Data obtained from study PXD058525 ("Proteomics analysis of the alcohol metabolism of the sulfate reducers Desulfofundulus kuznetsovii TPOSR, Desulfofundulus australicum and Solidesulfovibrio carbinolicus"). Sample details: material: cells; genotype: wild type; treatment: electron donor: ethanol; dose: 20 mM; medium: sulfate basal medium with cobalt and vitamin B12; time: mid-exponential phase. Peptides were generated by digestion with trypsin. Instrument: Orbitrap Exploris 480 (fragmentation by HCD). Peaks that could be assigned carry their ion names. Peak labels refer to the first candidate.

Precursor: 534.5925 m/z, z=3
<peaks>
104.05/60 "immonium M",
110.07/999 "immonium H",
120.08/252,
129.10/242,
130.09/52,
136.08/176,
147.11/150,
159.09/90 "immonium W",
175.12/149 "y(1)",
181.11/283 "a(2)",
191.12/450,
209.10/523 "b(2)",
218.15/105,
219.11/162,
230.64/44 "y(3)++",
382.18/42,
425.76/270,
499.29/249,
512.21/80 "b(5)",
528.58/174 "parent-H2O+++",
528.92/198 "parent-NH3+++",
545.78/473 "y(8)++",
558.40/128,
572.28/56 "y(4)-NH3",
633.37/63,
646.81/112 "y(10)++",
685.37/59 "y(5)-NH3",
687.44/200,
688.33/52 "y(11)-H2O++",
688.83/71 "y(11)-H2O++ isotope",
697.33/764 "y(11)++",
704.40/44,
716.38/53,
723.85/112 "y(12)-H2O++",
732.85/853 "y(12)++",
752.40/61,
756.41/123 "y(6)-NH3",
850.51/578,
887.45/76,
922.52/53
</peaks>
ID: HATSDWMAIERER [99%]
Mods: none | Elemental formula: C67H104N22O22S | Monoisotopic mass: 1600.7416 Da | Precursor error: +8.8 ppm | Cleavages seen: 6 of 12 | Neutral mass: 1600.756 Da
Probably mixed in: AFYEKLVAK (2+), giving y(1) 147.11, y(2) 218.15, b(2) 219.11, b(3) 382.18, y(5) 558.40, y(6) 687.44, y(7) 850.51